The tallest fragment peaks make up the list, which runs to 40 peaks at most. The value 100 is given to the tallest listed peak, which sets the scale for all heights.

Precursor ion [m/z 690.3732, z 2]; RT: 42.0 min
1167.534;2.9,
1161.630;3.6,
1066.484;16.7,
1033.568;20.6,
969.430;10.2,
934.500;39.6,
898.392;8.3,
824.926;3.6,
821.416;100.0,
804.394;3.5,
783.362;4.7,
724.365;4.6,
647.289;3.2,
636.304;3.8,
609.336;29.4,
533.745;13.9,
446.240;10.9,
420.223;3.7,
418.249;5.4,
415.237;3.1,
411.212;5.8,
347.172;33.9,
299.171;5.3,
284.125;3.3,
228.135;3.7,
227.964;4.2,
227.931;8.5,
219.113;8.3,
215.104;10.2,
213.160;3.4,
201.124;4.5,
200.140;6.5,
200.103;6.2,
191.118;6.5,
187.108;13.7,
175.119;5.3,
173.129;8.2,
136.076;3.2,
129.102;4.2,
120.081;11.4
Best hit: FAQVLPDGTYIR
Probability correct: 0.99
Modifications: none
Chemical formula: C64H98N16O18
Mass error: +5.3 ppm
Explained intensity: 71%
Measured neutral mass: 1378.732 Da
Residues whose order the peaks leave open: F1-A2, G8-I11
Explained peaks:
1167.534;2.9 [unknown],
1161.630;3.6 [y10+],
1066.484;16.7 [unknown],
1033.568;20.6 [y9+],
969.430;10.2 [unknown],
934.500;39.6 [y8+],
898.392;8.3 [unknown],
824.926;3.6 [unknown],
821.416;100.0 [y7+],
804.394;3.5 [y7-NH3+],
783.362;4.7 [unknown],
724.365;4.6 [y6+],
647.289;3.2 [unknown],
636.304;3.8 [unknown],
609.336;29.4 [y5+],
533.745;13.9 [unknown],
446.240;10.9 [b4+],
420.223;3.7 [unknown],
418.249;5.4 [a4+],
415.237;3.1 [unknown],
411.212;5.8 [y7++],
347.172;33.9 [b3+],
299.171;5.3 [int AQV],
284.125;3.3 [unknown],
228.135;3.7 [int QV],
227.964;4.2 [unknown],
227.931;8.5 [unknown],
219.113;8.3 [b2+],
215.104;10.2 [unknown],
213.160;3.4 [int VL],
201.124;4.5 [unknown],
200.140;6.5 [int QV-CO],
200.103;6.2 [int AQ],
191.118;6.5 [a2+],
187.108;13.7 [unknown],
175.119;5.3 [y1+],
173.129;8.2 [unknown],
136.076;3.2 [immonium Y],
129.102;4.2 [unknown],
120.081;11.4 [immonium F]

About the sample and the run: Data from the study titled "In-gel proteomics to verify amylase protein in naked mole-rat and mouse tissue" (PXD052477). Species listed for the study: Mus musculus and Heterocephalus glaber. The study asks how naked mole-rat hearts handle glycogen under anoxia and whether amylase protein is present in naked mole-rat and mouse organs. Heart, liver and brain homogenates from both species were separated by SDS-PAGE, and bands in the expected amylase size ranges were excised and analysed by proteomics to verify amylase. Sample details: extract: in-gel tryptic digest. Peptides were generated by digestion with trypsin. Instrument and fragmentation method: Orbitrap Exploris 480, HCD.